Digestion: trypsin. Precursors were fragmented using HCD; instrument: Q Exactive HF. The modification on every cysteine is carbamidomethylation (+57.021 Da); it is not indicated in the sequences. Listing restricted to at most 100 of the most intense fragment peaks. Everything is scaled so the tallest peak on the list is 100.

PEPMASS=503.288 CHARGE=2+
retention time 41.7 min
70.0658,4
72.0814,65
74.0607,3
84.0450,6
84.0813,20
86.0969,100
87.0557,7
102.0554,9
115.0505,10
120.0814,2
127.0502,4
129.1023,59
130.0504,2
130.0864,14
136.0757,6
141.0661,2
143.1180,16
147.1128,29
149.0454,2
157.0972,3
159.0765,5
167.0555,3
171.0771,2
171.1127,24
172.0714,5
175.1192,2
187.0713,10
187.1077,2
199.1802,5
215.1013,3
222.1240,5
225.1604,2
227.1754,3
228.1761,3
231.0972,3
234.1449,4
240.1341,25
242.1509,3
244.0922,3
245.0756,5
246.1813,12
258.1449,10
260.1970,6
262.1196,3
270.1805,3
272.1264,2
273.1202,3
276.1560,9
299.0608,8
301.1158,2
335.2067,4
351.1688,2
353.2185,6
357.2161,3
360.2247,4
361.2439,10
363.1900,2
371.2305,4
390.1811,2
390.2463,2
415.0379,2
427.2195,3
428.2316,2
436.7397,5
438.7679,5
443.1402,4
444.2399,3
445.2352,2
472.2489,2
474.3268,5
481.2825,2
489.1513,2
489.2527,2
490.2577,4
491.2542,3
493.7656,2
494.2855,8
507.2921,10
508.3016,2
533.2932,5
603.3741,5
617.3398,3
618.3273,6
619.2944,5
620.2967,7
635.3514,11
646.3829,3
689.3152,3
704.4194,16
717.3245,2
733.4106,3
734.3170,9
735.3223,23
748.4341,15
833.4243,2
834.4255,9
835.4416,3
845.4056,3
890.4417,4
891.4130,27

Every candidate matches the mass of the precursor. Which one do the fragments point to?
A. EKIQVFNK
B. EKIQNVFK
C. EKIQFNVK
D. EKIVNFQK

C. Matches (b and y ions) = 7 for A, 7 for B, 9 for C and 6 for D.

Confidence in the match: very high, 99%
Matched peaks: 147.11 [y1 +K]; 246.18 [y2 +V]; 360.22 [y3 +N]; 507.29 [y4 +F]; 635.35 [y5 +Q]; 748.43 [y6 +I]; 438.77 [y7++ +K]; 258.14 [b2 +EK]; 371.23 [b3 +I]; 129.10 [y1-H2O]; 130.09 [y1-NH3]; 618.33 [y5-NH3]; 240.13 [b2-H2O]; 353.22 [b3-H2O]; 102.06 [a1]; 494.29 [p-H2O++]; 242.15 [int IQ]; 262.12 [int FN]; 72.08 [immonium V]; 84.05 [immonium E-H2O]; 84.08 [immonium K-NH3]; 86.10 [immonium L/I]; 87.06 [immonium N]; 120.08 [immonium F]